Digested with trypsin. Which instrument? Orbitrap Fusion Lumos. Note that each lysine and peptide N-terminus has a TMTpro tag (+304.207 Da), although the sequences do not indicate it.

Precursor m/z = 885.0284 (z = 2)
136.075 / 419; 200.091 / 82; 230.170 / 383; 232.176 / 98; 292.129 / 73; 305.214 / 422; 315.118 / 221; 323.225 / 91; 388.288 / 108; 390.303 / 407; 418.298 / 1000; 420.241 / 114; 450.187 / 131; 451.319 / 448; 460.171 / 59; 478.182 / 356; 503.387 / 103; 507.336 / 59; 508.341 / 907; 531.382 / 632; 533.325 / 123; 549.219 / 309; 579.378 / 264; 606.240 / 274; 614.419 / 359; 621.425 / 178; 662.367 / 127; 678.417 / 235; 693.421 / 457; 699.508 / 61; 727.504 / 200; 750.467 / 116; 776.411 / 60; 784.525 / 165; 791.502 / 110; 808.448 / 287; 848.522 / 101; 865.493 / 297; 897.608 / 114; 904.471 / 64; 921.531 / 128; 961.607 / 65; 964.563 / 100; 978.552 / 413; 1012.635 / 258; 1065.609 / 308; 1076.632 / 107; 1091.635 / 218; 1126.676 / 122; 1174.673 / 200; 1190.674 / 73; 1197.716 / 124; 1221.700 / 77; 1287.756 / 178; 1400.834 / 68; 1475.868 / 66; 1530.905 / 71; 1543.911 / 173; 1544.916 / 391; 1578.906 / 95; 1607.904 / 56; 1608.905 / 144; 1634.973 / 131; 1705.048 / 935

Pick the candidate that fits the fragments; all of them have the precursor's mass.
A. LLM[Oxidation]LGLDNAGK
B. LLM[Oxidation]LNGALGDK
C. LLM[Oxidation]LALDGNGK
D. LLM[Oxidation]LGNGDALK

It's A: LLM[Oxidation]LGLDNAGK. Matched b and y ions stand at 16 for A, 7 for B, 8 for C and 10 for D.

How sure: confident
Fragment annotation: 305.214 = intact tag, 390.303 = a1, 418.298 = b1, 451.319 = y1, 503.387 = a2, 508.341 = y2, 531.382 = b2, 579.378 = y3, 614.419 = b3-64, 678.417 = b3, 693.421 = y4, 727.504 = b4-64, 784.525 = b5-64, 791.502 = b4, 808.448 = y5, 848.522 = b5, 897.608 = b6-64, 921.531 = y6, 961.607 = b6, 978.552 = y7, 1012.635 = b7-64, 1076.632 = b7, 1091.635 = y8, 1126.676 = b8-64, 1174.673 = y9-64, 1190.674 = b8, 1197.716 = b9-64, 1287.756 = y10-64